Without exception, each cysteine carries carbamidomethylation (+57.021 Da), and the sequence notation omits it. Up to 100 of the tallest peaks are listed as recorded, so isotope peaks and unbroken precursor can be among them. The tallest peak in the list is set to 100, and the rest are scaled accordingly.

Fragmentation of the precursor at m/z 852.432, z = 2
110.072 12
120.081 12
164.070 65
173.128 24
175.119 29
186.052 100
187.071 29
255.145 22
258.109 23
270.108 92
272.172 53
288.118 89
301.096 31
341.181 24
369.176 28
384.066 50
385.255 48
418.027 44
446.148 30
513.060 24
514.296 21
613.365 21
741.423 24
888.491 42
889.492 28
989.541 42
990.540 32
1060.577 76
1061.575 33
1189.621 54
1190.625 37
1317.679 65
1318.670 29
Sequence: ADTVQEATFQVELPR
Probability correct: 99%
PTMs: none; Theoretical neutral mass: 1702.8526 Da; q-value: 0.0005; Protein: Inter alpha-trypsin inhibitor, heavy chain 4 (Itih4, F7EYF5); Species: Rattus norvegicus; Measured neutral mass: 1702.849 Da
Labelled peaks:
120.081 → F immonium
175.119 → y1
187.071 → b2
255.145 → y2-NH3
258.109 → int(QE)
270.108 → b3-H2O
272.172 → y2
288.118 → b3
369.176 → b4-H2O
385.255 → y3
514.296 → y4
613.365 → y5
741.423 → y6
888.491 → y7
889.492 → y7+i
989.541 → y8
990.540 → y8+i
1060.577 → y9
1061.575 → y9+i
1189.621 → y10
1190.625 → y10+i
1317.679 → y11

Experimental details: The sample derives from Rattus norvegicus. Experimental condition: method: nanoLC-MS/MS, data-dependent acquisition, label-free. Protease used: trypsin.